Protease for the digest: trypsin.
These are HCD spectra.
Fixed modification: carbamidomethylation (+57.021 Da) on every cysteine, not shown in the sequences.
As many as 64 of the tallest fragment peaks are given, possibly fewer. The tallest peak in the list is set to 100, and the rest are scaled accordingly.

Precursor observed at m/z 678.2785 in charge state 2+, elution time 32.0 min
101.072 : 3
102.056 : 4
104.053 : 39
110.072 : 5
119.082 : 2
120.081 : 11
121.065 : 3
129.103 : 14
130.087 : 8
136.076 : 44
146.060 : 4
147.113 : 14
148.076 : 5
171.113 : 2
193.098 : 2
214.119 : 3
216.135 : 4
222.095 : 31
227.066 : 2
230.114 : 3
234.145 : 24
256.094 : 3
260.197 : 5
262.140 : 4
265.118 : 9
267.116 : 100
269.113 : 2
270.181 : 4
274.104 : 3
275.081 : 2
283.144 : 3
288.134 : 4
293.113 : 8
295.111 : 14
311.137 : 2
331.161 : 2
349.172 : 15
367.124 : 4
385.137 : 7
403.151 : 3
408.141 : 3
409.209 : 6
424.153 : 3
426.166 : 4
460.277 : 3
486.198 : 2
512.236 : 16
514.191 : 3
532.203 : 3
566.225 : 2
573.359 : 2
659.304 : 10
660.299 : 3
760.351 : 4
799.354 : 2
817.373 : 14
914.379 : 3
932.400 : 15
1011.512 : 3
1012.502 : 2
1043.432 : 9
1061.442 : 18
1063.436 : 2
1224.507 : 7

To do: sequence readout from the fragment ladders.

Precursor record: m/z 678.2785 | charge 2+ | neutral mass 1354.542 Da.

y ladder, read from the C-terminal end, beginning with water plus a proton (19.018):
y1 147.113: +128.095 = K
y2 234.145: +87.032 = S
y3 349.172: +115.027 = D
y4 512.236: +163.064 = Y
y5 659.304: +147.068 = F
y6 760.351: +101.047 = T
y7 817.373: +57.022 = G
y8 932.400: +115.027 = D
y9 1061.442: +129.042 = E
y10 1224.507: +163.065 = Y
Whole peptide (MH+) minus the last y ion: 131.04 = M

b series from the N-terminal end, starting value H+ (1.007):
b2 295.111: +294.104 = a gap that may be F + M(+15.99), or M + Y (this step gives no order)
b3 424.153: +129.042 = E

Sequence matched: MYEDGTFYDSK (theoretical mass 1354.539 Da).

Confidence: 99%
Identified fragments: 102.056 imm E | 104.053 imm M | 120.081 imm F | 129.103 y1-H2O | 130.087 y1-NH3 | 136.076 imm Y | 147.113 y1 | 216.135 y2-H2O | 234.145 y2 | 256.094 internal-DGT-H2O | 265.118 internal-YE-CO | 267.116 a2 | 274.104 internal-DGT | 283.144 internal-FY-CO | 293.113 internal-YE | 295.111 b2 | 311.137 internal-FY | 331.161 y3-H2O | 349.172 y3 | 408.141 internal-YED | 424.153 b3 | 426.166 internal-FYD | 512.236 y4 | 659.304 y5 | 760.351 y6 | 817.373 y7 | 932.400 y8 | 1043.432 y9-H2O | 1061.442 y9 | 1224.507 y10